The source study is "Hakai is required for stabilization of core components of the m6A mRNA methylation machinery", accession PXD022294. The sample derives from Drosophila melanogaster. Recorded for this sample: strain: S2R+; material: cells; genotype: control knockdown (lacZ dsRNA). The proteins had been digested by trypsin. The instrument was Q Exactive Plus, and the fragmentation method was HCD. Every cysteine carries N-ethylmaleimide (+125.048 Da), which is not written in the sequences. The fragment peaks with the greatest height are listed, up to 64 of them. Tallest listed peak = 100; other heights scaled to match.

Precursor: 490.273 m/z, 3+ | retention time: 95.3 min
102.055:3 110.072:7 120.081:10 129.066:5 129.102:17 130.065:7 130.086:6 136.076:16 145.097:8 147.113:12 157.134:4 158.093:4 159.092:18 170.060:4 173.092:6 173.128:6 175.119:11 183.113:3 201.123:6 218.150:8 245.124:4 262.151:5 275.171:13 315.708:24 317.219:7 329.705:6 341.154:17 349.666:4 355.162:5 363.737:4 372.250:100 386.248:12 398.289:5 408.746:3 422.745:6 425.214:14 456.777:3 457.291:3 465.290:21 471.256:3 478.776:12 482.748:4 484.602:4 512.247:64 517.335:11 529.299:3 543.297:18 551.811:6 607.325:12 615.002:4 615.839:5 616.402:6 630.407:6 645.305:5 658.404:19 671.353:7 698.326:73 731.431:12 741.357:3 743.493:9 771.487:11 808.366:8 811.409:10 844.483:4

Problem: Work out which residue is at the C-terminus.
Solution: Arginine (R)

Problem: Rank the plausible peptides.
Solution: {"LRKPYIWSYSR": 0.99}

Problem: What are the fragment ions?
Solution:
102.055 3 n/a
110.072 7 n/a
120.081 10 n/a
129.066 5 n/a
129.102 17 n/a
130.065 7 n/a
130.086 6 n/a
136.076 16 Imm-Y
145.097 8 n/a
147.113 12 n/a
157.134 4 n/a
158.093 4 y1-17
159.092 18 Imm-W
170.060 4 n/a
173.092 6 n/a
173.128 6 n/a
175.119 11 y1
183.113 3 n/a
201.123 6 n/a
218.150 8 n/a
245.124 4 y2-17
262.151 5 y2
275.171 13 n/a
315.708 24 n/a
317.219 7 n/a
329.705 6 b5^2
341.154 17 y5-17^2
349.666 4 y5^2
355.162 5 n/a
363.737 4 n/a
372.250 100 n/a
386.248 12 b6^2
398.289 5 b3
408.746 3 n/a
422.745 6 n/a
425.214 14 y3
456.777 3 n/a
457.291 3 n/a
465.290 21 n/a
471.256 3 n/a
478.776 12 n/a
482.748 4 n/a
484.602 4 prec-17^3
512.247 64 y4
517.335 11 n/a
529.299 3 n/a
543.297 18 n/a
551.811 6 n/a
607.325 12 n/a
615.002 4 n/a
615.839 5 n/a
616.402 6 n/a
630.407 6 a5
645.305 5 n/a
658.404 19 b5
671.353 7 n/a
698.326 73 y5
731.431 12 n/a
741.357 3 n/a
743.493 9 a6
771.487 11 b6
808.366 8 n/a
811.409 10 y6
844.483 4 n/a

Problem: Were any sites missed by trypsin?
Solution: 1 missed, following R2.

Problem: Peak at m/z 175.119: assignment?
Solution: The ion observed at m/z 175.119 is y1. It represents the last residue (R), charge 1+.

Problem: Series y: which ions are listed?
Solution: y1, y2, y3, y4, y5 and y6.